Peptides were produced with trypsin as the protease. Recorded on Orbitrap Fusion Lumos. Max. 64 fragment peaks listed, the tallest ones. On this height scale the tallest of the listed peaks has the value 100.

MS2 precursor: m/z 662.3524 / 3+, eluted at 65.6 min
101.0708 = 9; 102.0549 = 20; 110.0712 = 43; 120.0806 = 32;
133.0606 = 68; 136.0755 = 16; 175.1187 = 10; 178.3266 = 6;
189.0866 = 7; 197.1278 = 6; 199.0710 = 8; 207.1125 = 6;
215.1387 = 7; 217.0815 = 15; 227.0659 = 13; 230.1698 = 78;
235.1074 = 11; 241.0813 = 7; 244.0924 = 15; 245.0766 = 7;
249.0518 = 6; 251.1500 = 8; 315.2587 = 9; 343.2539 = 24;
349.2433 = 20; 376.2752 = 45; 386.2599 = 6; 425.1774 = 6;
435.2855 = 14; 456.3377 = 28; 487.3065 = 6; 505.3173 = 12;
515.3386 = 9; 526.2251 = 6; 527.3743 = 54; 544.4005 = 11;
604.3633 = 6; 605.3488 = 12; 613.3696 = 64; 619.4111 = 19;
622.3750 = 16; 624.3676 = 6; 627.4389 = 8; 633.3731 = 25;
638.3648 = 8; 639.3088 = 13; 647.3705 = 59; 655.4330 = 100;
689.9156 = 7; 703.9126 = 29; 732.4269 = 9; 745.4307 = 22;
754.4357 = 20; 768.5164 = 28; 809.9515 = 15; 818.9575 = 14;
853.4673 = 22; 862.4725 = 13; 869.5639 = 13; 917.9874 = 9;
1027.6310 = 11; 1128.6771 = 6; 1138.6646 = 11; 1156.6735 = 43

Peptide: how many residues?
It has 16 residues.

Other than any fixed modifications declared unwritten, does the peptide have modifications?
Yes, the peptide is modified: a TMT 6/10/11-plex tag on the N-terminus.

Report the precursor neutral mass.
1984.035 Da, i.e. (m/z − 1.00728) × 3.

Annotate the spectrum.
133.0606 y1 +N; 343.2539 b1 +[TMT6plex]-I; 456.3377 b2 +L; 527.3743 b3 +A; 655.4330 b4 +Q; 768.5164 b5 +I; 869.5639 b6 +T; 1027.6310 b8 +GT; 1156.6735 b9 +E; 647.3705 b10++ +H; 703.9126 b11++ +L; 754.4357 b12++ +T; 818.9575 b13++ +E; 862.4725 b14++ +S; 244.0924 y2-H2O; 245.0766 y2-NH3; 1138.6646 b9-H2O; 638.3648 b10-H2O++; 745.4307 b12-H2O++; 809.9515 b13-H2O++; 853.4673 b14-H2O++; 917.9874 b15-H2O++; 315.2587 a1; 627.4389 a4; 1128.6771 a9; 189.0866 internal-ES-CO; 197.1278 internal-IT-H2O; 199.0710 internal-ES-H2O; 215.1387 internal-IT; 217.0815 internal-ES; 251.1500 internal-HL; 425.1774 internal-GTEH; 101.0708 imm. Q; 102.0549 imm. E; 110.0712 imm. H; 230.1698 tag ion

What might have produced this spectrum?
[TMT6plex]-ILAQITGTEHLTESEN, probability 99%

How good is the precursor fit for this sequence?
The calculated m/z equals 662.3511; accordingly, the error equals +1.9 ppm.